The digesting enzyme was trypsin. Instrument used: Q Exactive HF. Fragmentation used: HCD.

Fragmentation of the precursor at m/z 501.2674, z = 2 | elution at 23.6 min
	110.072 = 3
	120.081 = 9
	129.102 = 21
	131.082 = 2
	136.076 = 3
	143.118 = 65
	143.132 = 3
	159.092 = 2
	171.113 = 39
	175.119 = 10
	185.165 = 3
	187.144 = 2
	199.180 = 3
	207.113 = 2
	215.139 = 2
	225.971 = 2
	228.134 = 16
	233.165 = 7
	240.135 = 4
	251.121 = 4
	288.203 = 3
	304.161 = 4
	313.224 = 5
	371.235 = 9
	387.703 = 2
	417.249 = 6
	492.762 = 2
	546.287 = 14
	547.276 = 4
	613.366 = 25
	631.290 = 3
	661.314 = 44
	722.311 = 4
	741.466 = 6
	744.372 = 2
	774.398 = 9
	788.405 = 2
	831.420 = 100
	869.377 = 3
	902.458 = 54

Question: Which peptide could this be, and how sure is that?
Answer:
#1 VAGLDEIER, probability 0.99

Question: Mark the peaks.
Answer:
143.118  a2
171.113  b2
175.119  y1
228.134  b3
304.161  y2
387.703  y6^2+
417.249  y3
546.287  y4
661.314  y5
774.398  y6
831.420  y7
902.458  y8